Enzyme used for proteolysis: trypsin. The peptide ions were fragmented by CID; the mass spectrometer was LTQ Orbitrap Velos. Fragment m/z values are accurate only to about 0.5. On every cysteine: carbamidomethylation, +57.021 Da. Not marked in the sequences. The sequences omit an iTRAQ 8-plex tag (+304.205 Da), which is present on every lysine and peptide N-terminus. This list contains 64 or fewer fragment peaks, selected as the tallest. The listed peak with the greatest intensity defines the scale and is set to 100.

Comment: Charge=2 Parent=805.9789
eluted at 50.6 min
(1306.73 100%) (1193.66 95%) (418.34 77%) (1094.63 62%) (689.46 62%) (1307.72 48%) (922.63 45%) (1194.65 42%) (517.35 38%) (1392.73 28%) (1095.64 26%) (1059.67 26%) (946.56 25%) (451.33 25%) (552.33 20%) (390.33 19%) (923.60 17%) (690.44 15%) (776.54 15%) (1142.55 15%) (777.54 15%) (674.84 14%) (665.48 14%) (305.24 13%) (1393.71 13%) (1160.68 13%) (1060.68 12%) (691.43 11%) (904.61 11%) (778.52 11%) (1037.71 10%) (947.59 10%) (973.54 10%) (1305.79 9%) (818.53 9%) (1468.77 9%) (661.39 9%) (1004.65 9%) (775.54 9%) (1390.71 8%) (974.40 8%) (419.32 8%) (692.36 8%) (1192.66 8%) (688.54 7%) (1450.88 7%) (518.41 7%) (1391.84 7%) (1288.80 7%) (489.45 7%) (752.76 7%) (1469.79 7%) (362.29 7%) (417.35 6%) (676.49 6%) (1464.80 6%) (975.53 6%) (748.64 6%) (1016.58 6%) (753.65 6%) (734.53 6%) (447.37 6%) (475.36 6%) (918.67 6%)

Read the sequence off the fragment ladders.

A precursor at m/z 805.9789 with charge 2+ means a neutral mass of 1609.943 Da.

y ladder, starting at 19.018 for water plus a proton, read from the C-terminus:
y1 451.33: +432.31 = K(+304.21)
y2 552.33: +101.00 = T
y3 665.48: +113.15 = L/I
y5 922.63: +257.15 = a gap, perhaps A + W, or C(+57.02) + P, or E + Q, or R + T
y6 1037.71: +115.08 = D
y7 1094.63: +56.92 = G
y8 1193.66: +99.03 = V
Interval from the last y ion to the full peptide (MH+): 417.29 = L/I with the terminal +304.21

b series, reading in from the N-terminus, initial value a proton (1.007):
b1 418.34: +417.33 = L/I with the terminal +304.21
b2 517.35: +99.01 = V
b4 689.46: +172.11 = a gap, perhaps A + T, or D + G
b5 818.53: +129.07 = E
b6 946.56: +128.03 = Q
b7 1059.67: +113.11 = L/I
b8 1160.68: +101.01 = T
Step from the last b ion to MH+ less water: 432.26 = K(+304.21)

The peptide comes out as IVGDEQLTK, calculated mass 1609.950 Da. Telling L from I takes more than these masses.

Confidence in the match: 99%
Ion assignments: y1 451.33, y2 552.33, y3 665.48, y5 922.63, y6 1037.71, y7 1094.63, y8 1193.66, b1 418.34, b2 517.35, b4 689.46, b5 818.53, b6 946.56, b7 1059.67, b8 1160.68, y4-H2O 775.54, y4-NH3 776.54, y5-H2O 904.61, a1 390.33, a2 489.45, b1 isotope 419.32, b2 isotope 518.41, b4 isotope 690.44, y5 isotope 923.60, b6 isotope 947.59, b7 isotope 1060.68, y7 isotope 1095.64, y8 isotope 1194.65